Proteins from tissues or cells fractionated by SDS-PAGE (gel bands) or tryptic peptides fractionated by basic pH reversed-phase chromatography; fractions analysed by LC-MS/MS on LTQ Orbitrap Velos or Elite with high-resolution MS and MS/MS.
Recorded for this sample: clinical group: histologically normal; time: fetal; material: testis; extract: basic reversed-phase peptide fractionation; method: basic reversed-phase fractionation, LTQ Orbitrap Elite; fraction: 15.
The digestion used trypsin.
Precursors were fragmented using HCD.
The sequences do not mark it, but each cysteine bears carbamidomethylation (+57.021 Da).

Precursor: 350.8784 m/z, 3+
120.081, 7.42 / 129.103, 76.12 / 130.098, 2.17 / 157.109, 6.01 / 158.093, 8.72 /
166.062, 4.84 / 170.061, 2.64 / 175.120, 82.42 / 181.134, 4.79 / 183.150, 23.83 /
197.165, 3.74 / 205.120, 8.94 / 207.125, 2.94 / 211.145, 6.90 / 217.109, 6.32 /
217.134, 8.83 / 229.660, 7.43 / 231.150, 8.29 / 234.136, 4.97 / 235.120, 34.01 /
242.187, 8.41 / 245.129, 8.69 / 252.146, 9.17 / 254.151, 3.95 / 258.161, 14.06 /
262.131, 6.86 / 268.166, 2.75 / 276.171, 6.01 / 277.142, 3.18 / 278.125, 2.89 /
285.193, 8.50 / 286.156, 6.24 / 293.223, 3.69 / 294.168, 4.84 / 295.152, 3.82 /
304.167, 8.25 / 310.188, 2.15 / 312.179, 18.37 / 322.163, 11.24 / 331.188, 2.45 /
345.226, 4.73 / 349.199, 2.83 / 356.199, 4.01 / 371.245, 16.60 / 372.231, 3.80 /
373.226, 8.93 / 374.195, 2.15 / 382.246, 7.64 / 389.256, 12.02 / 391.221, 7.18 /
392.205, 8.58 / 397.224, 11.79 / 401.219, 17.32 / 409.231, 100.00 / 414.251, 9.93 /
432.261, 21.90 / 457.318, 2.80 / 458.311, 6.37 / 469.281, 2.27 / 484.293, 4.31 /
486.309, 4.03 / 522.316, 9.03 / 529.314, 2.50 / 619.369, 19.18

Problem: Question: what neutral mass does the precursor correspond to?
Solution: 1049.613 Da [(m/z − 1.00728) × 3].

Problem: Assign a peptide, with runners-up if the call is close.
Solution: [+43.0058]-IKFPLPHR - 99%

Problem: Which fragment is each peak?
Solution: 409.23 [y3] | 175.12 [y1] | 129.10 [a1] | 235.12 [int. PH] | 183.15 [int. PL-28] | 432.26 [b3] | 619.37 [y5] | 312.18 [y2] | 414.25 [b3-18] | 522.32 [y4] | 205.12 [y3^2+] | 373.23 [int. KFP] | 217.13 [int. FP-28] | 158.09 [y1-17] | 245.13 [int. FP] | 392.21 [y3-17] | 285.19 [b2] | 120.08 [imm(F)] | 391.22 [y3-18] | 211.15 [int. PL] | 157.11 [y1-18] | 276.17 [int. KF] | 294.17 [y2-18] | 486.31 [int. KFPL] | 295.15 [y2-17] | 207.13 [int. PH-28] | 268.17 [b2-17] | 529.31 [b4] | 310.19 [y5^2+]

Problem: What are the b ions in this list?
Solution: b2, b3 and b4.